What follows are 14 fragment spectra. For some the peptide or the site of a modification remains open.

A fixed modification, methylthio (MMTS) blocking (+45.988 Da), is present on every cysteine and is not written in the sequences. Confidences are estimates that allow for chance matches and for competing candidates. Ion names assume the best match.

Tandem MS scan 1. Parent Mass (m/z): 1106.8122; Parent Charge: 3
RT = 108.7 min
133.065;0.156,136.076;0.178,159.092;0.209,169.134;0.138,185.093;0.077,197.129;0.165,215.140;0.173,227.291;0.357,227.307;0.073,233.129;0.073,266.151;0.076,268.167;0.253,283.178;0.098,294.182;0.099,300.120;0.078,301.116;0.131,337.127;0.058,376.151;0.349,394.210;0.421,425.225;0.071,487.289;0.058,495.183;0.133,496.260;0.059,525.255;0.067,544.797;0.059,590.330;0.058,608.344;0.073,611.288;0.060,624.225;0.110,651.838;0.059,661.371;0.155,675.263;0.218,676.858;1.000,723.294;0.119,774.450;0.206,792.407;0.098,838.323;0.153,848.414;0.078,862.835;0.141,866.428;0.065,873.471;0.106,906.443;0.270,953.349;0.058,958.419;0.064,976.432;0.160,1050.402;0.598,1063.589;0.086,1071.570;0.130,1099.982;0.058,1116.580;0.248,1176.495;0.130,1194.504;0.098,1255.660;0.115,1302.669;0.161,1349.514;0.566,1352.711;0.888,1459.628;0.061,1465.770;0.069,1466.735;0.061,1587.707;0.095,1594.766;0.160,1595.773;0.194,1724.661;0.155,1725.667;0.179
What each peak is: 136.076 imm. Y | 159.092 imm. W | 300.120 int DPS | 301.116 b3 | 376.151 int PYD | 495.183 y4 | 624.225 y5 | 651.838 b12²⁺ | 675.263 y12²⁺ | 723.294 y6 | 792.407 b8 | 838.323 y7 | 862.835 y15²⁺ | 906.443 b9 | 953.349 y8 | 1050.402 y9 | 1116.580 b11 | 1302.669 b12 | 1349.514 y12 | 1594.766 b14 | 1595.773 b14 isotope | 1724.661 y15 | 1725.667 y15 isotope
Call: N[+0.9840]GQIGIAHNPLWYEPYDPSDPDDVEGCNR - medium or NGQ[+0.9840]IGIAHNPLWYEPYDPSDPDDVEGCNR - very low
Positional isomers that this scan does not fully resolve.
Precursor neutral mass: 3317.415 Da

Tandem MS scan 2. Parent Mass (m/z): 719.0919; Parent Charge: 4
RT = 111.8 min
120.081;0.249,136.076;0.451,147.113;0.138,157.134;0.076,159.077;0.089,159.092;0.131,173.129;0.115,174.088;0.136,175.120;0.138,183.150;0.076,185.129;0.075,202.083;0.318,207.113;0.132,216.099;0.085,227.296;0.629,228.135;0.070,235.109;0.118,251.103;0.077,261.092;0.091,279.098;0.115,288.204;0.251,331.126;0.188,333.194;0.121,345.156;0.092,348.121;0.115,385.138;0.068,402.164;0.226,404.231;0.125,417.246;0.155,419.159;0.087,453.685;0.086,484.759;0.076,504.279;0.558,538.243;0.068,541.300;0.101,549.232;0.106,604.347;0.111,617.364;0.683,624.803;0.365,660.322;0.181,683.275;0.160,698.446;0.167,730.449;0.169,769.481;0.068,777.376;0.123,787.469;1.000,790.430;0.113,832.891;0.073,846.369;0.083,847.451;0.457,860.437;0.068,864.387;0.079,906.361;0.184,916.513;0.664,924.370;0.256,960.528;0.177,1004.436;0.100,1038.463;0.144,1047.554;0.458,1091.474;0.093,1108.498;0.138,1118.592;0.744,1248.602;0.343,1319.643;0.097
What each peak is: 120.081 imm. F | 159.077 b2 | 624.803 y10²⁺ | 660.322 y11²⁺ | 683.275 y5 | 777.376 y13²⁺ | 832.891 y14-NH3²⁺ | 846.369 b9-H2O | 864.387 b9 | 1004.436 b11-H2O | 1038.463 y8 | 1248.602 y10 | 1319.643 y11
Call: TGTSMVDTAASAVQSFAPINQIHQHLC - fairly high
Modifications: only the fixed ones; Error: +2.7 ppm; Explained intensity: 16%; Precursor neutral mass: 2872.338 Da; Specificity: one end was not made by the enzyme; Order not fixed by the main ion series: T1-G2, T3-A9, A10-Q14, S15-F16, P18-I19, N20-I22, H23-C27

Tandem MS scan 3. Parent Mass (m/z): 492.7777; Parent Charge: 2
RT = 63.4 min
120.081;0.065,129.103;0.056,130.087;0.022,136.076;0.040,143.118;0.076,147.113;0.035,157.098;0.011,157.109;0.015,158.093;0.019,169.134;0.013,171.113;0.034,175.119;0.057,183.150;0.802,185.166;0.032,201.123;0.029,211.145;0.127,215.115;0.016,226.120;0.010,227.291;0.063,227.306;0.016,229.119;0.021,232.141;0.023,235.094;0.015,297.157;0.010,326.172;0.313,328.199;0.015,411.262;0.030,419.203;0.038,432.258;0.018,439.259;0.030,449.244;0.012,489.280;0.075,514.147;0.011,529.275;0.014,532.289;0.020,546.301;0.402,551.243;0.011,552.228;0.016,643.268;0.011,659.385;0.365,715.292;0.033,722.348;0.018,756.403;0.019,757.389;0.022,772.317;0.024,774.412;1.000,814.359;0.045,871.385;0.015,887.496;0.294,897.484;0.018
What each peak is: 143.118 int LG-CO | 157.109 y1-H2O | 158.093 y1-NH3 | 171.113 int LG | 175.119 y1 | 183.150 a2 | 201.123 int SL | 211.145 b2 | 215.115 y2-NH3 | 229.119 int ID | 232.141 y2 | 326.172 b3 | 328.199 y3-NH3 | 411.262 a4 | 432.258 y4 | 439.259 b4 | 489.280 y5 | 529.275 y6-NH3 | 546.301 y6 | 659.385 y7 | 756.403 y8-H2O | 757.389 y8-NH3 | 774.412 y8 | 887.496 y9
Call: PIDLGGSLGR - high
Modifications: none; Error: +0.9 ppm; Explained intensity: 85%; Precursor neutral mass: 983.541 Da; Order not fixed by the main ion series: S7-L8

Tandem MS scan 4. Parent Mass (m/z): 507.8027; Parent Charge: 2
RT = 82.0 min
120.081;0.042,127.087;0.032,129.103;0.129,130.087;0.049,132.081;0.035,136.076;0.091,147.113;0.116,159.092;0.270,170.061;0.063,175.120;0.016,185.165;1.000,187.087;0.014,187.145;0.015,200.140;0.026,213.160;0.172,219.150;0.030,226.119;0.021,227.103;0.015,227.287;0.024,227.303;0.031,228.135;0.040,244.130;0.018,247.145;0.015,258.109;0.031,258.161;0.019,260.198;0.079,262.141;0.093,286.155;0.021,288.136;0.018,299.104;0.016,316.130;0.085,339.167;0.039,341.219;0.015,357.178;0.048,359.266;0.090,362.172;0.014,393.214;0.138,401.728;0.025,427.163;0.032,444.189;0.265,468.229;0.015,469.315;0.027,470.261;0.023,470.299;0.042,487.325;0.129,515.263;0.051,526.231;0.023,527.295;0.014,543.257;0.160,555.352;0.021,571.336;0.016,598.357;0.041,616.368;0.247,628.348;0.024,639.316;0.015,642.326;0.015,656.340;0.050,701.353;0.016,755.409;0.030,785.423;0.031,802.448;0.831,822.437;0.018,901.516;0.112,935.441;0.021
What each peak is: 129.103 y1-H2O | 130.087 y1-NH3 | 147.113 y1 | 159.092 imm. W | 185.165 a2 | 200.140 int QV-CO | 213.160 b2 | 228.135 int QV | 258.109 int EQ | 258.161 int VW-CO | 260.198 y2 | 286.155 int VW | 288.136 int WE-CO | 316.130 int WE | 339.167 int EQV-H2O | 341.219 int QVL | 357.178 int EQV | 359.266 y3 | 393.214 y6-NH3²⁺ | 401.728 y6²⁺ | 444.189 int WEQ | 469.315 y4-H2O | 470.261 int EQVL | 470.299 y4-NH3 | 487.325 y4 | 543.257 int VWEQ | 598.357 y5-H2O | 616.368 y5 | 628.348 a5 | 639.316 b5-NH3 | 656.340 b5 | 755.409 b6 | 785.423 y6-NH3 | 802.448 y6 | 901.516 y7
Call: LVWEQVLK - high
Modifications: none; Error: -0.1 ppm; Explained intensity: 84%; Precursor neutral mass: 1013.591 Da; Order not fixed by the main ion series: none

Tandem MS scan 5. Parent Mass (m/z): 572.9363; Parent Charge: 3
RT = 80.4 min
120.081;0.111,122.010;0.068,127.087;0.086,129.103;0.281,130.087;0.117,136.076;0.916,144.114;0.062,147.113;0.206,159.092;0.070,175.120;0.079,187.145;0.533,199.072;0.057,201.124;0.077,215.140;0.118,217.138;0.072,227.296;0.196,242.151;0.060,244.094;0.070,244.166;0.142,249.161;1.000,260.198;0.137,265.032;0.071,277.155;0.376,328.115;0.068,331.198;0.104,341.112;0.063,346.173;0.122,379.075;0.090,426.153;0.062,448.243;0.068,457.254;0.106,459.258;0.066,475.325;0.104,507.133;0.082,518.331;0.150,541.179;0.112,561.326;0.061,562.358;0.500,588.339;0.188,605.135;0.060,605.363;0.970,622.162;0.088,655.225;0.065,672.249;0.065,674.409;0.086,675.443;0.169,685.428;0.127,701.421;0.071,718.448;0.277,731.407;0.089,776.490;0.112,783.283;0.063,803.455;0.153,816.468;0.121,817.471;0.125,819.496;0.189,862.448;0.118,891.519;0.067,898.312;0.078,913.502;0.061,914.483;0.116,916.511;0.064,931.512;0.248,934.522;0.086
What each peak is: 129.103 y1-H2O | 130.087 y1-NH3 | 136.076 imm. Y | 147.113 y1 | 187.145 int TI-CO | 201.124 int IS | 215.140 int TI | 244.094 int QD | 249.161 a2 | 260.198 y2 | 265.032 int CD | 277.155 b2 | 346.173 int SSK[+43.0058] | 379.075 int CDN | 426.153 b3 | 459.258 int ISSK[+43.0058] | 507.133 int CDNQ | 518.331 y4 | 541.179 b4 | 588.339 y5-NH3 | 605.363 y5 | 655.225 b5 | 701.421 y6-NH3 | 718.448 y6 | 783.283 b6 | 819.496 y7 | 898.312 b7 | 916.511 y8-H2O | 934.522 y8
Call: YICDNQDTISSK[+43.0058]LK - fairly high
Modifications: carbamylation on K12; Error: +0.7 ppm; Explained intensity: 63%; Precursor neutral mass: 1715.787 Da; Order not fixed by the main ion series: Y1-I2, S11-K12

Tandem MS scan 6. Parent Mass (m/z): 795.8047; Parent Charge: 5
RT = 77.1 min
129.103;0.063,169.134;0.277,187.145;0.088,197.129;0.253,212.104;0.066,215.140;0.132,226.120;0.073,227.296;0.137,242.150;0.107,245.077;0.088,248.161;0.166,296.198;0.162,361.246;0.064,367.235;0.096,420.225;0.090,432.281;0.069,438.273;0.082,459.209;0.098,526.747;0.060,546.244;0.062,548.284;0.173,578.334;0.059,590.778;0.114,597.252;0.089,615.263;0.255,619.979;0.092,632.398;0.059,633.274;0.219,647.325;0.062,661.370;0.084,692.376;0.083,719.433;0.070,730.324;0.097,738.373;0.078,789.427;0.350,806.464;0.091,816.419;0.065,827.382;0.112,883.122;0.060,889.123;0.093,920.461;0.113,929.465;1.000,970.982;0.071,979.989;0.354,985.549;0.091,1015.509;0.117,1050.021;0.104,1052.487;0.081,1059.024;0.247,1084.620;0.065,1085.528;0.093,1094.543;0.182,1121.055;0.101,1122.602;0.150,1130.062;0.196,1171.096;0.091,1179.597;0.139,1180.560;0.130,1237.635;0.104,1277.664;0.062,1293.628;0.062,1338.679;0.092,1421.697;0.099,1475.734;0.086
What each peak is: 129.103 y1-H2O | 187.145 a2 | 197.129 b2-H2O | 215.140 b2 | 226.120 int PQ | 242.150 int QI | 245.077 int DE | 248.161 y2 | 296.198 int PVV | 361.246 y3 | 367.235 int PVVA | 420.225 int PPPQ | 432.281 y4 | 438.273 int IQPV | 459.209 b4 | 546.244 b5 | 548.284 int PPPQQ | 615.263 b6-H2O | 619.979 y19³⁺ | 632.398 y6 | 633.274 b6 | 661.370 int PPPQQI | 692.376 int PPQQIQ | 719.433 y7 | 730.324 b7 | 738.373 y15²⁺ | 806.464 y8 | 816.419 y17²⁺ | 827.382 b8 | 920.461 y19-H2O²⁺ | 929.465 y19²⁺ | 970.982 y20-H2O²⁺ | 979.989 y20²⁺ | 1015.509 y21²⁺ | 1050.021 y22-H2O²⁺ | 1052.487 b10 | 1059.024 y22²⁺ | 1094.543 y23²⁺ | 1121.055 y24-H2O²⁺ | 1122.602 y12 | 1130.062 y24²⁺ | 1179.597 y25²⁺ | 1180.560 b11 | 1237.635 y13 | 1277.664 y27²⁺ | 1293.628 b12 | 1338.679 y14 | 1421.697 b13 | 1475.734 y15
Call: LTDESSPPPQQIQPVVAASATPEGVHTN[+0.9840]GSATSSSLAITK - high
Modifications: deamidation on N28; Error: +2.9 ppm; Explained intensity: 80%; Precursor neutral mass: 3973.987 Da; Order not fixed by the main ion series: L1-T2, D3-E4, P9-Q10, P14-V15, P22-E23, G24-V25, G29-T32, S35-L36, T39-K40

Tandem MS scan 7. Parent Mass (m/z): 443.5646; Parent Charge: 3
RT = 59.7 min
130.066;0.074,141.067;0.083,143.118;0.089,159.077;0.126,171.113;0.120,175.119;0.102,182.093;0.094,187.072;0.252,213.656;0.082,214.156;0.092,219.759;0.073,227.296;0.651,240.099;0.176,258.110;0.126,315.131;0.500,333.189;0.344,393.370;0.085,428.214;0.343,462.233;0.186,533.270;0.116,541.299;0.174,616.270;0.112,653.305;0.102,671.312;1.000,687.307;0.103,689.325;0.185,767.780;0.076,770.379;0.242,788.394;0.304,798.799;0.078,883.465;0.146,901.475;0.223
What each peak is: 141.067 int SA-H2O | 143.118 a2 | 159.077 int SA | 171.113 b2 | 175.119 y1 | 187.072 int GE | 240.099 int EQ-H2O | 258.110 int EQ | 315.131 int GEQ | 333.189 y3 | 428.214 b4 | 462.233 y4 | 533.270 y5 | 541.299 b5 | 671.312 y7-H2O | 689.325 y7 | 770.379 y8-H2O | 788.394 y8 | 883.465 y9-H2O | 901.475 y9
Call: LGEQLVS[-18.0106]SAEGTR - low or LGEQLVSS[-18.0106]AEGTR - very low
Positional isomers that this scan does not fully resolve.
Precursor neutral mass: 1327.672 Da

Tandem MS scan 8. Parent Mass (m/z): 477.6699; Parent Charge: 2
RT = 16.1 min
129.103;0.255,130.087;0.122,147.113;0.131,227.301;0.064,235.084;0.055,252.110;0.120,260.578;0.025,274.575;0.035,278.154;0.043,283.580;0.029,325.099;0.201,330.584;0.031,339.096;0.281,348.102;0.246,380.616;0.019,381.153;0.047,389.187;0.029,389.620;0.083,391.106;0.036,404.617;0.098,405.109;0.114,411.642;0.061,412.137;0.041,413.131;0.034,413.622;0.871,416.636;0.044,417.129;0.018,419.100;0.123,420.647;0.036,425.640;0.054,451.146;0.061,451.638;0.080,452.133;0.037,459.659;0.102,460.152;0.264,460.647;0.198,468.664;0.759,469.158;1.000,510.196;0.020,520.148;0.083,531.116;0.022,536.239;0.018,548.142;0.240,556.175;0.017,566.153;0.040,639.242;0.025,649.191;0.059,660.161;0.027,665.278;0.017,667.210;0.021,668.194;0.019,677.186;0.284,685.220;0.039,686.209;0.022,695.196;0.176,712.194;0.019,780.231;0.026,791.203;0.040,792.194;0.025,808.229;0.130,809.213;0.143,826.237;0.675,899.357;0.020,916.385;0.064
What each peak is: no assignments
Call: unknown
Precursor neutral mass: 953.325 Da

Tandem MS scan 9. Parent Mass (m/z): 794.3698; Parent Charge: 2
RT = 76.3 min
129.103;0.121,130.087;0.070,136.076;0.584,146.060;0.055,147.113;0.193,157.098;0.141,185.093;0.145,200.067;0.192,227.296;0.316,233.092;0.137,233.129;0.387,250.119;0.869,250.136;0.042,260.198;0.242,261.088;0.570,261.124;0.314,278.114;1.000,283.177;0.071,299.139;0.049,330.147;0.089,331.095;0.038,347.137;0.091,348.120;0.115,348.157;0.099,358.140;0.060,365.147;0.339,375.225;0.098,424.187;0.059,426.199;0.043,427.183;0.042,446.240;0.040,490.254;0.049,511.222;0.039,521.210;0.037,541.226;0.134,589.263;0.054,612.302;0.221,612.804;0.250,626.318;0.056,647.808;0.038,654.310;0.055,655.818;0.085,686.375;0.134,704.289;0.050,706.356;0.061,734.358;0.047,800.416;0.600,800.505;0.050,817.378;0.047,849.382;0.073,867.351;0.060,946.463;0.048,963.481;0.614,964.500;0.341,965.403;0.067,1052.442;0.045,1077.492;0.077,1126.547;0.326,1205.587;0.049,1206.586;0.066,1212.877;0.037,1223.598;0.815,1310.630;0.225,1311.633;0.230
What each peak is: 129.103 y1-H2O | 130.087 y1-NH3 | 136.076 imm. Y | 147.113 y1 | 157.098 int SP-CO | 185.093 int SP | 233.129 int PY-CO | 250.119 a2 | 260.198 y2 | 261.088 b2-NH3 | 261.124 int PY | 278.114 b2 | 330.147 int YSP-H2O | 347.137 b3-H2O | 348.120 b3-NH3 | 348.157 int YSP | 365.147 b3 | 375.225 y3 | 424.187 int PYY | 426.199 int NT[-18.0106]ID | 427.183 int T[-18.0106]IDD | 490.254 y4 | 511.222 int YSPY | 612.302 y10²⁺ | 612.804 y10²⁺ isotope | 655.818 y11²⁺ | 686.375 y6 | 734.358 int PYYNT[-18.0106]I | 800.416 y7 | 946.463 y8-NH3 | 963.481 y8 | 1126.547 y9 | 1205.587 y10-H2O | 1206.586 y10-H2O isotope | 1223.598 y10 | 1310.630 y11 | 1311.633 y11 isotope
Call: NYSPYYNT[-18.0106]IDDLK - fairly high
Modifications: dehydration on T8; Error: -0.2 ppm; Explained intensity: 80%; Precursor neutral mass: 1586.725 Da; Order not fixed by the main ion series: N1-Y2, T8-I9

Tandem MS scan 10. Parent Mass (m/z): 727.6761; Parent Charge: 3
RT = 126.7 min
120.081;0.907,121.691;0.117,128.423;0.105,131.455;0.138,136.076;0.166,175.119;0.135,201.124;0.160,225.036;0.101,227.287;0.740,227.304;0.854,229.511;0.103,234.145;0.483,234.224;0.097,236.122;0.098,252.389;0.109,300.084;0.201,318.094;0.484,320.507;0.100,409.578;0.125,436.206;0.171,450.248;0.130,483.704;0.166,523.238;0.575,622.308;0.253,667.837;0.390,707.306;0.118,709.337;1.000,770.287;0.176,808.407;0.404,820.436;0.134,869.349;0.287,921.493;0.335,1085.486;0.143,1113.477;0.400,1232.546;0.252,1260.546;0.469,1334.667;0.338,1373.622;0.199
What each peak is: 120.081 imm. F | 234.145 y2 | 300.084 b3-H2O | 318.094 b3 | 436.206 y4 | 523.238 y5 | 622.308 y6 | 709.337 y7 | 770.287 b7 | 808.407 y8 | 869.349 b8 | 921.493 y9 | 1085.486 a10 | 1113.477 b10 | 1232.546 a11 | 1260.546 b11 | 1373.622 b12
Call: DSDLTTDVPFFLVSVSSDSK, carrying a sodium ion in place of a proton (+21.982 Da) at an undetermined site - fairly high
Precursor neutral mass: 2180.006 Da

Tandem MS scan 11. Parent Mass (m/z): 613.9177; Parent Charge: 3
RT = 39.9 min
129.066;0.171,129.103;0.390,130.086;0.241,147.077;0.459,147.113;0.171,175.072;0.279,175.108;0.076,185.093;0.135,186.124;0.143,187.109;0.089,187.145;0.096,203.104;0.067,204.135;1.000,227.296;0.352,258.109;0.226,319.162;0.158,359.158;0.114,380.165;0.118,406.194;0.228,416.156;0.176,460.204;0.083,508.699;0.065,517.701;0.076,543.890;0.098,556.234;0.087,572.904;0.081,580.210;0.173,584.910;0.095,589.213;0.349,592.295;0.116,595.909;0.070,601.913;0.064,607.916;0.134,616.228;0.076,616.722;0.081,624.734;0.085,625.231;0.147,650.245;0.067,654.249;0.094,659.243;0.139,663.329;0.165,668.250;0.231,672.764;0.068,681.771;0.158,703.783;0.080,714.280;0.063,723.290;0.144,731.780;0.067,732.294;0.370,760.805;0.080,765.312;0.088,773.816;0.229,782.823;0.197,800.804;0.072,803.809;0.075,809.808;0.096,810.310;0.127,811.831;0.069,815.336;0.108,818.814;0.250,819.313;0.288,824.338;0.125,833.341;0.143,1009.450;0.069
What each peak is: 129.103 y1-H2O | 130.086 y1-NH3 | 147.077 a2 | 147.113 y1 | 175.072 b2 | 175.108 int TT-CO | 185.093 int TT-H2O | 186.124 y2-H2O | 187.109 y2-NH3 | 203.104 int TT | 204.135 y2 | 258.109 b3-H2O | 319.162 y3 | 359.158 b4-H2O | 406.194 y4 | 460.204 b5-H2O | 584.910 y18³⁺ | 592.295 y6 | 607.916 precursor-H2O³⁺ | 616.228 y13-H2O²⁺ | 616.722 y13-NH3²⁺ | 625.231 y13²⁺ | 663.329 y7 | 672.764 y14-H2O²⁺ | 681.771 y14²⁺ | 723.290 y15-H2O²⁺ | 732.294 y15²⁺ | 773.816 y16-H2O²⁺ | 782.823 y16²⁺ | 824.338 y17-H2O²⁺ | 833.341 y17²⁺ | 1009.450 y11
Call: SSTTTISDGSSDASVSDGK, carrying a calcium ion in place of two protons (+37.947 Da) at an undetermined site - fairly high
Precursor neutral mass: 1838.731 Da

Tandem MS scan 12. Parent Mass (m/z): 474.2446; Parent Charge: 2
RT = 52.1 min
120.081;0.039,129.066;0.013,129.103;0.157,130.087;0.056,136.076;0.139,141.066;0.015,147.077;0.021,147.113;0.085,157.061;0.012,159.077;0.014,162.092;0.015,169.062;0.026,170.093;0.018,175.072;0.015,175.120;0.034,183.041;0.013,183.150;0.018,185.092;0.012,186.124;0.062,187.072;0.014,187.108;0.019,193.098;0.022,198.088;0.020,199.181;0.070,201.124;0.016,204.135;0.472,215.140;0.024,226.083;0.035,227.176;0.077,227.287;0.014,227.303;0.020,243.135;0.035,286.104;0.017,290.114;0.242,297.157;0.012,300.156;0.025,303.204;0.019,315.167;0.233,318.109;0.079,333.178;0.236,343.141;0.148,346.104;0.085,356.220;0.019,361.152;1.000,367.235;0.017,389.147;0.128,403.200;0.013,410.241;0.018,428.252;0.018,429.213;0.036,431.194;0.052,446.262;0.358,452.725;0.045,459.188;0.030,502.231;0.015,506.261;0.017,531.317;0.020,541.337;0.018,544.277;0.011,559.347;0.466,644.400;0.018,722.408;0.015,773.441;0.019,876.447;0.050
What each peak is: 129.103 y1-H2O | 130.087 y1-NH3 | 136.076 imm. Y | 141.066 a2 | 147.113 y1 | 159.077 int EG-CO | 169.062 b2 | 186.124 y2-H2O | 187.072 int EG | 187.108 y2-NH3 | 198.088 a3 | 199.181 int IL-CO | 204.135 y2 | 215.140 int LE-CO | 226.083 b3 | 227.176 int IL | 243.135 int LE | 300.156 int LEG | 315.167 y3-H2O | 318.109 int D[-18.0106]GY | 333.178 y3 | 356.220 int ILE | 361.152 a4 | 389.147 b4 | 428.252 y4-H2O | 431.194 int D[-18.0106]GYI | 446.262 y4 | 502.231 b5 | 541.337 y5-H2O | 559.347 y5 | 722.408 y6 | 876.447 y8
Call: AD[-18.0106]GYILEGK - fairly high
Modifications: dehydration on D2; Error: -1.4 ppm; Explained intensity: 79%; Precursor neutral mass: 946.475 Da; Order not fixed by the main ion series: none

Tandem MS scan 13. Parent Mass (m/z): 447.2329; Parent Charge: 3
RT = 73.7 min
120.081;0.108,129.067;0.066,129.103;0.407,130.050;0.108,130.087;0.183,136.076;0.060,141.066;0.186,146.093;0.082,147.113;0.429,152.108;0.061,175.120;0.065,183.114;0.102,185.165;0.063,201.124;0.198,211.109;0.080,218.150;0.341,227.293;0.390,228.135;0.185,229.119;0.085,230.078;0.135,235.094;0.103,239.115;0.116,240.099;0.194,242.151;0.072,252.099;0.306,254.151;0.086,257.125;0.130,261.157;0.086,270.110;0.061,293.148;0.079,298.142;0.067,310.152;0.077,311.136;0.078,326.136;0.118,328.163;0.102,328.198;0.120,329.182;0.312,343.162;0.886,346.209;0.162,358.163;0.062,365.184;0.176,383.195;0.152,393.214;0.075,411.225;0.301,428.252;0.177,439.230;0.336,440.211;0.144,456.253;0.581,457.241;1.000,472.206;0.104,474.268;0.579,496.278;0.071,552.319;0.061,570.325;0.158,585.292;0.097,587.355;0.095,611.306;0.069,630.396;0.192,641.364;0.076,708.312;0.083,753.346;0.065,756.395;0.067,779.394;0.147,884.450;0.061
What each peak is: 129.103 y1-H2O | 130.087 y1-NH3 | 147.113 y1 | 201.124 y2-NH3 | 211.109 b2-NH3 | 218.150 y2 | 228.135 b2 | 229.119 int DL | 230.078 int ND | 242.151 int LQ | 257.125 int QQ | 326.136 b3-NH3 | 328.163 int QQA | 328.198 y3-H2O | 329.182 y3-NH3 | 343.162 b3 | 346.209 y3 | 358.163 int DLE | 457.241 y4-NH3 | 472.206 int NDLE | 474.268 y4 | 570.325 y5-NH3 | 585.292 b5 | 587.355 y5 | 641.364 y6-NH3 | 753.346 b7 | 884.450 y8
Call: LNDLED[-18.0106]ALQQAK - medium or LNDLE[-18.0106]DALQQAK - very low
Positional isomers that this scan does not fully resolve.
Precursor neutral mass: 1338.677 Da

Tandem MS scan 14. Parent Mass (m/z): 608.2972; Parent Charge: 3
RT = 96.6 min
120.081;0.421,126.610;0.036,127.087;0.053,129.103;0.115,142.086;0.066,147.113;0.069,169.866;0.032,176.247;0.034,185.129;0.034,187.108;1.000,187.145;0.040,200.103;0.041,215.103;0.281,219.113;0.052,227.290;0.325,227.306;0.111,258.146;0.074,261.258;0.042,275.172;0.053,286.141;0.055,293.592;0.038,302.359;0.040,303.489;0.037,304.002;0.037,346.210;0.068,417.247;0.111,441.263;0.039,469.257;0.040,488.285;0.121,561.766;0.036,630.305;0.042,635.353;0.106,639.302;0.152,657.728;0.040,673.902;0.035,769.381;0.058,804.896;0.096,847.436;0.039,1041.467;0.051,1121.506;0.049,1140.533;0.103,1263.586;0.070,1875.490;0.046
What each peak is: 120.081 imm. F | 129.103 y1-H2O | 147.113 y1 | 187.108 a2 | 200.103 int AQ | 215.103 b2 | 219.113 int AF | 258.146 a3 | 275.172 y2 | 286.141 b3 | 346.210 y3 | 417.247 y4 | 469.257 int AFLH | 488.285 y5 | 561.766 y10-H2O²⁺ | 635.353 y6 | 639.302 y11²⁺ | 769.381 y13²⁺ | 804.896 y14²⁺ | 1041.467 b9 | 1140.533 y10
Call: DVAFLHN[+0.9840]DQFFAAAQK - medium or DVAFLHNDQ[+0.9840]FFAAAQK - very low
Positional isomers that this scan does not fully resolve.
Precursor neutral mass: 1821.870 Da

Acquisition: Sample: Arabidopsis thaliana. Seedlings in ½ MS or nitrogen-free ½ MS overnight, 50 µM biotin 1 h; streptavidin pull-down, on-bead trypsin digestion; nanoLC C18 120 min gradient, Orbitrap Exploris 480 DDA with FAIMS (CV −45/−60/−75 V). Sample conditions: strain: Col-0; material: seedlings, 7-day-old; extract: streptavidin pull-down of biotinylated proteins, on-bead trypsin digest. Enzyme used for proteolysis: trypsin. MS2 spectra: HCD, acquired on Orbitrap Exploris 480.